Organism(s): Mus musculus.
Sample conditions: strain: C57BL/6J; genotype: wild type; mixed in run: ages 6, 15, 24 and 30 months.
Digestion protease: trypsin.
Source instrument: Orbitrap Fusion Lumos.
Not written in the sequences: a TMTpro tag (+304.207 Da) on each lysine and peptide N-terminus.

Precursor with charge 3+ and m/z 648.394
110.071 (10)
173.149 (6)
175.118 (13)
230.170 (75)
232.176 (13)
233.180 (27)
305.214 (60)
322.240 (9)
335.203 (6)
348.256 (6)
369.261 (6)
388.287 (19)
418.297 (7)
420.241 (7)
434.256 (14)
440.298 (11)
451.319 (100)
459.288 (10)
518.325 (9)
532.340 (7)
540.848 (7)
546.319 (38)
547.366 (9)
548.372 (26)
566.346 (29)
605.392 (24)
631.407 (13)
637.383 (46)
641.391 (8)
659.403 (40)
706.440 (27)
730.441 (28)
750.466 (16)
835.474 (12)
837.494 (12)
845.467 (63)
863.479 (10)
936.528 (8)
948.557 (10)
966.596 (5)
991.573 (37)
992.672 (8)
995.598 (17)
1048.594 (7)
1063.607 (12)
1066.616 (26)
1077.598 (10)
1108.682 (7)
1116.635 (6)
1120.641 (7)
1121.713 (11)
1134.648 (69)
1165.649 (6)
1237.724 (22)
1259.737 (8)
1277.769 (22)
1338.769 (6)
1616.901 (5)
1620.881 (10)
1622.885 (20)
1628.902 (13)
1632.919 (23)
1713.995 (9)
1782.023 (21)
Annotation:
451.319: y1 +K
548.372: y2 +P
605.392: y3 +G
706.440: y4 +T
835.474: y5 +E
948.557: y6 +L
1077.598: y7 +E
434.256: b1 +E
995.598: b3 +KE
1108.682: b4 +L
1237.724: b5 +E
1338.769: b6 +T
305.214: tag ion
Proposed sequence: EKELETGPK
ID confidence: 99%
Lower-ranked matches: none found
Bond coverage: 8 of 8
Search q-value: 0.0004
Source protein: Src substrate cortactin (Cttn, Q60598)
Location: 71-79